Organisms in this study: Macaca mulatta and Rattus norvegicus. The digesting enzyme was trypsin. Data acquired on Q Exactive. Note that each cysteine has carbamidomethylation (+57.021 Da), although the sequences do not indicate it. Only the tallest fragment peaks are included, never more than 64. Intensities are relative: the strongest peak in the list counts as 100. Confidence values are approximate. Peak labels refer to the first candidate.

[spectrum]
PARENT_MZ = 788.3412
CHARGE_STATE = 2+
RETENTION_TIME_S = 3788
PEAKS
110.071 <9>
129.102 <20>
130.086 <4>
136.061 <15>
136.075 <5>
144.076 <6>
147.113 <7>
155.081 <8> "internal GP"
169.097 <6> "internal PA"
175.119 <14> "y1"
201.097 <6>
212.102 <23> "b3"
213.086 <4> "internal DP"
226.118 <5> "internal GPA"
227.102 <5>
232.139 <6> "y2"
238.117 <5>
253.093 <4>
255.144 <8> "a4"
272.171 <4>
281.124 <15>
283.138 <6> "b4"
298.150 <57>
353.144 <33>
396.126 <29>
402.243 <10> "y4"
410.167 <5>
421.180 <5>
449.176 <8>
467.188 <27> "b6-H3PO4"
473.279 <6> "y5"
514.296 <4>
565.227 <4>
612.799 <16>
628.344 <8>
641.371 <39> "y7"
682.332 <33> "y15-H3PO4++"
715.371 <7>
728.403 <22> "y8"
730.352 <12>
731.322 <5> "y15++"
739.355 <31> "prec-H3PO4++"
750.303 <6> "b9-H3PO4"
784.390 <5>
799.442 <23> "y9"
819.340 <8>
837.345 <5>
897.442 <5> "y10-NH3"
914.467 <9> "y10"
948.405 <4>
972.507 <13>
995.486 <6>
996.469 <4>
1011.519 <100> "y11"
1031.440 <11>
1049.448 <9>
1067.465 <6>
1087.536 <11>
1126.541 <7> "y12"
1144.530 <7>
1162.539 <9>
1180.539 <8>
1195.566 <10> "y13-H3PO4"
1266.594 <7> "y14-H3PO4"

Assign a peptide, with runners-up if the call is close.
GGPAS(+79.97)DPDASPAAGLGR
How sure: 99%

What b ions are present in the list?
b3 and b4.